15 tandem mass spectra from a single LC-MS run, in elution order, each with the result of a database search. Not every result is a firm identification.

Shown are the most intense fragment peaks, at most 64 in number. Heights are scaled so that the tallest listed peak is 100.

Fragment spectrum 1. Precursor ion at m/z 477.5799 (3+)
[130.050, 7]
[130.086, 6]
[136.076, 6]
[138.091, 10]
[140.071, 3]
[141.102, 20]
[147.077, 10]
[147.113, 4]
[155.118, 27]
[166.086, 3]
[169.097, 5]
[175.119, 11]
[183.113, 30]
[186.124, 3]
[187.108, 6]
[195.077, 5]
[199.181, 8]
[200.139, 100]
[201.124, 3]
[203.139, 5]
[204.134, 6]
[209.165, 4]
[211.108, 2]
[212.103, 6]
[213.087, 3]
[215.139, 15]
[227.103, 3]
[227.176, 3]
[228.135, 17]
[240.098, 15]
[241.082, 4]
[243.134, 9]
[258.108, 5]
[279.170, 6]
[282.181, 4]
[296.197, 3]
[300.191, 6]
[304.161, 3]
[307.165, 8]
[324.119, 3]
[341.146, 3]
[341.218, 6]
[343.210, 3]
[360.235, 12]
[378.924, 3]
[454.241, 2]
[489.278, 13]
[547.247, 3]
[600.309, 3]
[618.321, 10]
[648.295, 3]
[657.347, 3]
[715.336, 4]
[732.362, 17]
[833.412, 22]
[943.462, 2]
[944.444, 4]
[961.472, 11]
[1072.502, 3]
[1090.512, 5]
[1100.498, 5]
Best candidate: NLIEQTNEERK[Carbamidomethyl] (0.70)
Labelled peaks: 204.13 is y1, 360.24 is y2, 489.28 is y3, 618.32 is y4, 732.36 is y5, 833.41 is y6, 961.47 is y7, 1090.51 is y8, 228.14 is b2, 341.22 is b3, 186.12 is y1-H2O, 187.11 is y1-NH3, 343.21 is y2-NH3, 600.31 is y4-H2O, 715.34 is y5-NH3, 943.46 is y7-H2O, 944.44 is y7-NH3, 1072.50 is y8-H2O, 211.11 is b2-NH3, 200.14 is a2, 199.18 is LI-CO internal, 215.14 is IE-CO internal, 227.18 is LI internal, 240.10 is EQ-H2O internal, 243.13 is IE internal, 258.11 is EQ internal

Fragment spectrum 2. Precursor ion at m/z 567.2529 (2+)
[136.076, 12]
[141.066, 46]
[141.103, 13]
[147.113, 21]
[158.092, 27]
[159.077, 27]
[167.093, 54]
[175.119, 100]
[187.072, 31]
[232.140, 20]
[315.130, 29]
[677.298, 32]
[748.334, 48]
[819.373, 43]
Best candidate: ADQAANEW[Oxidation]GR (0.70)
Labelled peaks: 175.12 is y1, 232.14 is y2, 677.30 is y5, 748.33 is y6, 819.37 is y7, 187.07 is b2, 315.13 is b3, 158.09 is y1-NH3, 159.08 is a2

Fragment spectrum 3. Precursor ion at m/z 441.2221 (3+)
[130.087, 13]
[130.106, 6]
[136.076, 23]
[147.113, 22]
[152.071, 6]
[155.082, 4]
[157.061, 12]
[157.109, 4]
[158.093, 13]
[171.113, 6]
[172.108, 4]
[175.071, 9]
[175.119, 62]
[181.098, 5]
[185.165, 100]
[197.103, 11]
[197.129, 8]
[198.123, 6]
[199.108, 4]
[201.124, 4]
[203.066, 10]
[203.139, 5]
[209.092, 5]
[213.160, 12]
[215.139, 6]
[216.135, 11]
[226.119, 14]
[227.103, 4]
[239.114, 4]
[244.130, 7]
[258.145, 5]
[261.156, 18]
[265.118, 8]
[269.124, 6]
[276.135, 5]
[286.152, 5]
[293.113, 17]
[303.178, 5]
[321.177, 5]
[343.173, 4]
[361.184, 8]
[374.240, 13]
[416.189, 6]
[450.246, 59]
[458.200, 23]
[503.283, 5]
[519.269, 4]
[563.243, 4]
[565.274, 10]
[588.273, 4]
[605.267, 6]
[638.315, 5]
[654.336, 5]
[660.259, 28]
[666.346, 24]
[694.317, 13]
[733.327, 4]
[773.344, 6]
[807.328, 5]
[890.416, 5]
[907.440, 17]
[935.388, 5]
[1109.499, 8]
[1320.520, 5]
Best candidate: VISDGREN[Deamidated]FQR (0.99)
Molecular formula: C55H88N18O20
Bonds covered: 7 of 10
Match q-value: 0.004
Labelled peaks: 175.12 is y1, 303.18 is y2, 450.25 is y3, 565.27 is y4, 694.32 is y5, 907.44 is y7, 1109.50 is y9, 213.16 is b2, 157.11 is y1-H2O, 158.09 is y1-NH3, 286.15 is y2-NH3, 890.42 is y7-NH3, 185.17 is a2, 175.07 is SD-CO internal, 201.12 is IS internal, 203.07 is SD internal, 276.14 is FQ internal, 343.17 is GRE internal, 416.19 is SDGR internal, 458.20 is DGRE internal

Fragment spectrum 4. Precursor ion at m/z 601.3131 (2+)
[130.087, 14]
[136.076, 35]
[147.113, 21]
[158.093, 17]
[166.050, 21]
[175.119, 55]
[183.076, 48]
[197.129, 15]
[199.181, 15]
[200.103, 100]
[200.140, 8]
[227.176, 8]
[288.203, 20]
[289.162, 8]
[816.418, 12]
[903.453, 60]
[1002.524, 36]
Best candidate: AQVSAQAEQ[Deamidated]LR (0.60) or AQVSAQ[Deamidated]AEQLR (0.35)
The fragments leave the site open.
Protein's organism: Equus caballus
Labelled peaks under the best match: 175.12 is y1, 288.20 is y2, 816.42 is y7, 903.45 is y8, 1002.52 is y9, 200.10 is b2, 158.09 is y1-NH3, 183.08 is b2-NH3

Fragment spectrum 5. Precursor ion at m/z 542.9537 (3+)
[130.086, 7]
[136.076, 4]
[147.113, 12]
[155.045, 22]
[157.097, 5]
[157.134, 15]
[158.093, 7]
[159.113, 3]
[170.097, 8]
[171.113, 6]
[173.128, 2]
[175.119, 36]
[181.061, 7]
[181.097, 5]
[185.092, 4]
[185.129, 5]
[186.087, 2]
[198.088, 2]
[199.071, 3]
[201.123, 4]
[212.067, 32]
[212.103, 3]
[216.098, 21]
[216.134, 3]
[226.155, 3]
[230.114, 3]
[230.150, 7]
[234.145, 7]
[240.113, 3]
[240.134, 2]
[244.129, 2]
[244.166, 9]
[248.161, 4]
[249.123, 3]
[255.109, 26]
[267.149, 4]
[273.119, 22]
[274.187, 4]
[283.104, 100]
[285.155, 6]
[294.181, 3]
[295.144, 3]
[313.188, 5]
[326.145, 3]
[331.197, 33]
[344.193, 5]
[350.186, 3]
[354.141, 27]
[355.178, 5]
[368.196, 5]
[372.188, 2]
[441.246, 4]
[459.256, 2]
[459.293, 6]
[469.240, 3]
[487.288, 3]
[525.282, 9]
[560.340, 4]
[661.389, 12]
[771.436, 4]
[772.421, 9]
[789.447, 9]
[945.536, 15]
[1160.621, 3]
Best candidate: GN[Ammonia-loss]GAAISQGVQTTKPSK (0.75)
Labelled peaks: 147.11 is y1, 234.15 is y2, 331.20 is y3, 459.29 is y4, 230.15 is y4²⁺, 560.34 is y5, 661.39 is y6, 789.45 is y7, 945.54 is y9, 1160.62 is y11, 155.05 is b2, 212.07 is b3, 283.10 is b4, 354.14 is b5, 130.09 is y1-NH3, 216.13 is y2-H2O, 313.19 is y3-H2O, 157.10 is y3-H2O²⁺, 771.44 is y7-H2O, 772.42 is y7-NH3, 255.11 is a4, 326.15 is a5, 157.13 is AI-CO internal, 158.09 is QG-CO internal, 173.13 is IS-CO internal, 185.09 is PS internal, 185.13 is AI internal, 186.09 is QG internal, 198.09 is SQ-H2O internal, 201.12 is IS internal, 212.10 is QT-H2O internal, 216.10 is SQ internal, 226.16 is KP internal, 230.11 is QT internal, 273.12 is SQG internal, 285.16 is QGV internal, 372.19 is SQGV internal, 459.26 is QTTK internal

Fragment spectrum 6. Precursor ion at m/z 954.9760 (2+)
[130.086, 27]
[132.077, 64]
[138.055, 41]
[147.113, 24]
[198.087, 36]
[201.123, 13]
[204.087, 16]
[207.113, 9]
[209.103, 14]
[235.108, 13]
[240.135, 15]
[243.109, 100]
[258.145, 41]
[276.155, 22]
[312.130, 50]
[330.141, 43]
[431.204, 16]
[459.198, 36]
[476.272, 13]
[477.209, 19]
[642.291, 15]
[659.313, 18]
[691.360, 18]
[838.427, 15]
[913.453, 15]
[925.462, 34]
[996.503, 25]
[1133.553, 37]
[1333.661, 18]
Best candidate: [Carbamidomethyl]-GQSFVTVHASFGGTTVEK (0.75)
Labelled peaks: 147.11 is y1, 276.16 is y2, 476.27 is y4, 691.36 is y7, 838.43 is y8, 925.46 is y9, 996.50 is y10, 1133.55 is y11, 243.11 is b2, 330.14 is b3, 477.21 is b4, 913.45 is b8, 130.09 is y1-NH3, 258.15 is y2-H2O, 312.13 is b3-H2O, 459.20 is b4-H2O, 659.31 is b6-H2O, 201.12 is VT internal, 207.11 is SF-CO internal, 209.10 is HA internal, 235.11 is SF internal

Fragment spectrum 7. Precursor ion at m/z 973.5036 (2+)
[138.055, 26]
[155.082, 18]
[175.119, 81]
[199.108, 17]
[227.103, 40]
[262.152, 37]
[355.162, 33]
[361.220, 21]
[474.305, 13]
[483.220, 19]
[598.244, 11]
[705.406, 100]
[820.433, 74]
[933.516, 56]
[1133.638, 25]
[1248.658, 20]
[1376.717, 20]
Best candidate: KSPEQQDTVLN[Deamidated]GNFIVR (0.90)
Molecular formula: C84H136N24O29
Bonds covered: 7 of 16
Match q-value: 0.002
Protein's organism: Equus caballus
Labelled peaks: 175.12 is y1, 705.41 is y6, 820.43 is y7, 933.52 is y8, 1133.64 is y10, 1248.66 is y11, 1376.72 is y12, 199.11 is b2-NH3, 227.10 is PE internal, 355.16 is PEQ internal, 483.22 is PEQQ internal, 598.24 is PEQQD internal

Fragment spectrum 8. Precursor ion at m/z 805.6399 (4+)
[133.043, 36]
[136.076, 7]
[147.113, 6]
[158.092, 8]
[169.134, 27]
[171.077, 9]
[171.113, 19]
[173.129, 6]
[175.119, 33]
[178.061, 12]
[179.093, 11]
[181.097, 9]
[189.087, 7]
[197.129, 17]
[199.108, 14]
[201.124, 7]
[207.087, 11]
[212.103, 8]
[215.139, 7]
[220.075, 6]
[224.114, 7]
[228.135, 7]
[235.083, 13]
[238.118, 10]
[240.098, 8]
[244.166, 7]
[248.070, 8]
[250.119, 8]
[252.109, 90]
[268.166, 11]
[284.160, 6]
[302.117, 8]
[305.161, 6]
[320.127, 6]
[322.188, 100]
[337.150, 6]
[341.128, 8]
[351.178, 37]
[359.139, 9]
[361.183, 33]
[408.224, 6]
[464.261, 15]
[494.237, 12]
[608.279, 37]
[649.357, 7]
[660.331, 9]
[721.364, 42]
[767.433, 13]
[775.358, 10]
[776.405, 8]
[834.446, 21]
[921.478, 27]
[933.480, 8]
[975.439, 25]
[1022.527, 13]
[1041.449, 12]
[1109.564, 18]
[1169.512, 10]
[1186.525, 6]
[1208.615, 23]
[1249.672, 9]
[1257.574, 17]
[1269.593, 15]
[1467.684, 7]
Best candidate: [Carbamidomethyl]-GHVLFRPTVGQQQSC[Carbamidomethyl]PTC[Carbamidomethyl]STSLLNGDFR (0.75)
Labelled peaks: 175.12 is y1, 322.19 is y2, 494.24 is y4, 608.28 is y5, 721.36 is y6, 361.18 is y6²⁺, 834.45 is y7, 921.48 is y8, 1022.53 is y9, 1109.56 is y10, 1269.59 is y11, 1467.68 is y13, 252.11 is b2, 351.18 is b3, 464.26 is b4, 767.43 is b6, 1249.67 is b11, 158.09 is y1-NH3, 305.16 is y2-NH3, 1041.45 is y18-NH3²⁺, 224.11 is a2, 171.08 is ST-H2O internal, 171.11 is PT-CO internal, 173.13 is TV-CO internal, 181.10 is PT-H2O internal, 189.09 is ST internal, 199.11 is PT internal, 201.12 is TV internal, 220.08 is SC[Carbamidomethyl]-CO internal, 228.14 is LN internal, 248.07 is SC[Carbamidomethyl] internal, 320.13 is GDF internal, 341.13 is C[Carbamidomethyl]PT-H2O internal, 359.14 is C[Carbamidomethyl]PT internal, 133.04 is immonium C(cam)

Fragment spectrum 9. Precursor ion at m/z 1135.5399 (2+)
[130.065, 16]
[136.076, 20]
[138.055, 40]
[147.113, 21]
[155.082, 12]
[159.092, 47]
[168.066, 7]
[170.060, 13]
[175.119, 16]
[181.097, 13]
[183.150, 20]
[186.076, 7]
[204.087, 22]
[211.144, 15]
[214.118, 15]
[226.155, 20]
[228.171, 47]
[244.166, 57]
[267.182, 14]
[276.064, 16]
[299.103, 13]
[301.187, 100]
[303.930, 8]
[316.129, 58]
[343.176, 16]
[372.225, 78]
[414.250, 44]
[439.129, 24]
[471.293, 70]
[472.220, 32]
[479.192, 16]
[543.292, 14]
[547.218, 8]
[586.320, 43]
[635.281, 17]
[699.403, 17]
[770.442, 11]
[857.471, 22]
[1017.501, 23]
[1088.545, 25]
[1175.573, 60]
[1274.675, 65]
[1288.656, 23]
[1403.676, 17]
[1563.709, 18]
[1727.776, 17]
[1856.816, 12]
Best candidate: VKWEYC[Carbamidomethyl]DISAC[Carbamidomethyl]SALDVAGPK via the M+1 peak (0.99)
Molecular formula: C99H153N25O32S2
Bonds covered: 18 of 19
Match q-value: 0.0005
Protein's organism: Equus caballus
Labelled peaks: 147.11 is y1, 244.17 is y2, 301.19 is y3, 372.23 is y4, 471.29 is y5, 586.32 is y6, 699.40 is y7, 770.44 is y8, 857.47 is y9, 1017.50 is y10, 1088.55 is y11, 1175.57 is y12, 1288.66 is y13, 1403.68 is y14, 1563.71 is y15, 228.17 is b2, 414.25 is b3, 543.29 is b4, 226.16 is y2-H2O, 211.14 is b2-NH3, 155.08 is GP internal, 276.06 is C[Carbamidomethyl]D internal, 316.13 is WE internal, 439.13 is YC[Carbamidomethyl]D internal, 479.19 is WEY internal, 136.08 is immonium Y, 159.09 is immonium W

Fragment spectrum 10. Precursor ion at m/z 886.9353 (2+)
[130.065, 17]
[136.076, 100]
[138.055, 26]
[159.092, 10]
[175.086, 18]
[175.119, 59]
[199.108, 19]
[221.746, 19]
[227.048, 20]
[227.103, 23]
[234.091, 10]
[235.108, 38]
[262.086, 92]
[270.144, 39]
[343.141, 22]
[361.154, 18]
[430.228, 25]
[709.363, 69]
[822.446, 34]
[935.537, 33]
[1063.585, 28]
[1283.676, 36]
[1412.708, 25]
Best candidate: TC[Carbamidomethyl]VEGYQLIGSINYR (0.99)
Molecular formula: C77H121N21O25S
Bonds covered: 8 of 14
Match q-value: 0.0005
Protein's organism: Equus caballus
Labelled peaks: 175.12 is y1, 709.36 is y6, 822.45 is y7, 935.54 is y8, 1063.59 is y9, 1283.68 is y11, 1412.71 is y12, 262.09 is b2, 361.15 is b3, 343.14 is b3-H2O, 234.09 is a2, 136.08 is immonium Y

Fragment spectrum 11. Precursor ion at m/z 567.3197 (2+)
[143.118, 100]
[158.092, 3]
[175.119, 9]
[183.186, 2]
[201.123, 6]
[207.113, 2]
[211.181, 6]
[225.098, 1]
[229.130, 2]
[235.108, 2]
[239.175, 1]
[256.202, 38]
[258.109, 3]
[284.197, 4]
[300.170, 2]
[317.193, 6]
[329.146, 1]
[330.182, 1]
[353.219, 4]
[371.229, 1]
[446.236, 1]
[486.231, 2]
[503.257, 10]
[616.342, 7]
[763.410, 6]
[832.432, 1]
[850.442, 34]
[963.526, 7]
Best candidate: [Carbamidomethyl]-LLSFLGEAAR (0.90)
Molecular formula: C51H84N14O15
Bonds covered: 8 of 9
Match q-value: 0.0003
Labelled peaks: 175.12 is y1, 317.19 is y3, 446.24 is y4, 503.26 is y5, 616.34 is y6, 763.41 is y7, 850.44 is y8, 963.53 is y9, 284.20 is b2, 371.23 is b3, 158.09 is y1-NH3, 229.13 is y2-NH3, 300.17 is y3-NH3, 486.23 is y5-NH3, 832.43 is y8-H2O, 353.22 is b3-H2O, 143.12 is a1, 256.20 is a2, 201.12 is LS internal, 207.11 is SF-CO internal, 235.11 is SF internal, 258.11 is GEA internal, 329.15 is GEAA internal

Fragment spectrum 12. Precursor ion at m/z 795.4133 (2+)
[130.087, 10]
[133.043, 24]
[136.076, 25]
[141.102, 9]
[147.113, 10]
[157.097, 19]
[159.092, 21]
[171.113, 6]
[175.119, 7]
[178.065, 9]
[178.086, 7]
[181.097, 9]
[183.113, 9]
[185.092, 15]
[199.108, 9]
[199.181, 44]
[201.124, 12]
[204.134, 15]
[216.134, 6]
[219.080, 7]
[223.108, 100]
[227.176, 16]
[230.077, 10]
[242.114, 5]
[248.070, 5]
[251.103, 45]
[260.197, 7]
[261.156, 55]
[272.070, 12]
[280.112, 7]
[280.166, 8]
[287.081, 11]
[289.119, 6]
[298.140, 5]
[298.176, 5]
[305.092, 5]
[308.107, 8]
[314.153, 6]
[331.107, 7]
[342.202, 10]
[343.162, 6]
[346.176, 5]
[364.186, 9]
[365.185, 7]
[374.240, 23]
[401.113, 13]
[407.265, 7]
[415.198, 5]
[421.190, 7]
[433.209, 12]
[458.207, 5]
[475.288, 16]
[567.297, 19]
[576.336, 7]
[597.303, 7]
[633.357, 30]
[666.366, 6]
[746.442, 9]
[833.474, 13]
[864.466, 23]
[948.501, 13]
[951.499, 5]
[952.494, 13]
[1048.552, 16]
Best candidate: unassigned

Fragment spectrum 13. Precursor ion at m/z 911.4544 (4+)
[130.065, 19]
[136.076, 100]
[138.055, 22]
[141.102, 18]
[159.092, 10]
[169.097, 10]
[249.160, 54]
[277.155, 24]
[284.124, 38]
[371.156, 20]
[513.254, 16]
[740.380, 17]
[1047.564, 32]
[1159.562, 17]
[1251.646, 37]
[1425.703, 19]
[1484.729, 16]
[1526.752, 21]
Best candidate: YLESLDLSHNGLAALPADSFTSSPLSDVNLSHNR via the M+2 peak (0.60)
Labelled peaks: 513.25 is y4, 740.38 is y6, 1251.65 is y11, 1425.70 is y13, 1526.75 is y14, 277.16 is b2, 1484.73 is b14, 249.16 is a2, 141.10 is PA-CO internal, 169.10 is PA internal, 284.12 is PAD internal, 371.16 is PADS internal, 136.08 is immonium Y

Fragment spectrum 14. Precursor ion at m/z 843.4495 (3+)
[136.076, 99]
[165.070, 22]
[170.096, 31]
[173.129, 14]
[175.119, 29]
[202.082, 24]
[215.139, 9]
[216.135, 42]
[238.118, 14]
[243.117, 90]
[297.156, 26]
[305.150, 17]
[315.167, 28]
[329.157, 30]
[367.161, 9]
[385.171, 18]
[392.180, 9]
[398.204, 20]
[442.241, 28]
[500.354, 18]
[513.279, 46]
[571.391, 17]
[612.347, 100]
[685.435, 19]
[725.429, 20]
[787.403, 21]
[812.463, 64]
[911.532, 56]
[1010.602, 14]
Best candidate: NSITLTNLNPGTEYVVSIVALN[Ammonia-loss]GR (0.40)
Labelled peaks: 175.12 is y1, 329.16 is y3, 442.24 is y4, 513.28 is y5, 612.35 is y6, 725.43 is y7, 812.46 is y8, 911.53 is y9, 1010.60 is y10, 202.08 is b2, 315.17 is b3, 297.16 is b3-H2O, 398.20 is b4-H2O, 215.14 is IT internal, 385.17 is PGTE internal, 392.18 is EYV internal, 136.08 is immonium Y

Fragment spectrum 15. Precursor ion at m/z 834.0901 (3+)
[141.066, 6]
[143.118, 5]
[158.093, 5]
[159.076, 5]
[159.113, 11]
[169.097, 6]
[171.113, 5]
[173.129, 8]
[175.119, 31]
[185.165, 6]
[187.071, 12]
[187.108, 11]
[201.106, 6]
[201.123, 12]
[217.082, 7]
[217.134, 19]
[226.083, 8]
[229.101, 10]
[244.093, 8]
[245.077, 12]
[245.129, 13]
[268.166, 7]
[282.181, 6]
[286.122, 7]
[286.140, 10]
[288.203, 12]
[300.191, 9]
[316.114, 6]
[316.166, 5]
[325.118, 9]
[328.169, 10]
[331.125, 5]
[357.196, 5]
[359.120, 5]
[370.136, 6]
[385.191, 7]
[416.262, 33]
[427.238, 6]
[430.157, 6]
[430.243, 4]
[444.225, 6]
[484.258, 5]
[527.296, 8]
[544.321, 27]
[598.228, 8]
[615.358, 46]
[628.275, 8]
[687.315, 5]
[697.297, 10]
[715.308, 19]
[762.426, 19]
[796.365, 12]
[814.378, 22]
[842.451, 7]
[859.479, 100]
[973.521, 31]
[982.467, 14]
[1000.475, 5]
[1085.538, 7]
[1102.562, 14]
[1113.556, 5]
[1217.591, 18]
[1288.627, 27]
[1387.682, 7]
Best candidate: VSN[Deamidated]GAGPMVVSLVADENPFAQGALR (0.90)
Molecular formula: C108H174N30O36S
Bonds covered: 16 of 24
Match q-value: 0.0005
Protein's organism: Equus caballus
Labelled peaks: 175.12 is y1, 288.20 is y2, 416.26 is y4, 544.32 is y5, 615.36 is y6, 762.43 is y7, 859.48 is y8, 430.24 is y8²⁺, 973.52 is y9, 1102.56 is y10, 1217.59 is y11, 1288.63 is y12, 187.11 is b2, 715.31 is b8, 814.38 is b9, 1000.48 is b11, 1113.56 is b12, 158.09 is y1-NH3, 527.30 is y5-NH3, 842.45 is y8-NH3, 1085.54 is y10-NH3, 169.10 is b2-H2O, 697.30 is b8-H2O, 796.37 is b9-H2O, 982.47 is b11-H2O, 159.11 is a2, 687.32 is a8, 143.12 is VA-CO internal, 159.08 is AD-CO internal, 171.11 is VA internal, 173.13 is SL-CO internal, 187.07 is AD internal, 201.11 is PM-CO internal, 201.12 is SL internal, 217.08 is DE-CO internal, 217.13 is PF-CO internal, 226.08 is EN-H2O internal, 229.10 is PM internal, 244.09 is EN internal, 245.08 is DE internal, 245.13 is PF internal, 282.18 is VSL-H2O internal, 286.12 is GPM internal, 286.14 is VAD internal, 300.19 is VSL internal, 316.11 is ADE internal, 316.17 is PFA internal, 328.17 is PMV internal, 331.13 is SN[Deamidated]GA internal, 359.12 is DEN internal, 385.19 is GPMV internal, 427.24 is PMVV internal, 430.16 is ADEN internal, 444.23 is PFAQ internal

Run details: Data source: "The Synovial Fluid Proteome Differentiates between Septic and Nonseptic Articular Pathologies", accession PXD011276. Origin (species): Equus caballus. Sample details: material: synovial fluid; health: healthy; collection: post mortem, abattoir; extract: ProteoMiner low-abundance protein enrichment, on-bead tryptic digest. Digestion was done with trypsin. MS/MS acquired on Q Exactive.